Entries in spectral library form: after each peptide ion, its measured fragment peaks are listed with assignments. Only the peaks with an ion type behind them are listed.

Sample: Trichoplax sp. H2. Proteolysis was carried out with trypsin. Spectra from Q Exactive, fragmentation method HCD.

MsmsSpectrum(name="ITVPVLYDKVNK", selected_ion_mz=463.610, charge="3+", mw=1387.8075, peak_list=[(129.10,791,"y1-18"),(130.09,165,"y1-17"),(136.08,188,"imm(Y)"),(147.11,374,"y1"),(187.14,453,"a2"),(197.13,1000,"b2-18"),(215.14,286,"b2"),(244.13,121,"y2-17"),(261.16,419,"y2"),(296.20,117,"b3-18"),(310.21,207,"int. PVL"),(440.25,57,"y7^2+"),(488.31,56,"y4"),(529.31,113,"y9-18^2+"),(538.31,655,"y9^2+"),(603.35,121,"y5"),(766.40,205,"y6"),(879.49,412,"y7"),(978.55,60,"y8"),(1075.60,137,"y9")])
Chance of being right: 0.99

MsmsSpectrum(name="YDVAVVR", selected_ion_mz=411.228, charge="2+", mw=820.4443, peak_list=[(72.08,648,"imm(V)"),(136.08,1000,"imm(Y)"),(175.12,419,"y1"),(251.10,229,"a2"),(274.19,62,"y2"),(279.10,246,"b2"),(373.26,88,"y3"),(444.29,238,"y4"),(543.36,242,"y5"),(658.39,45,"y6")])
Chance of being right: 0.99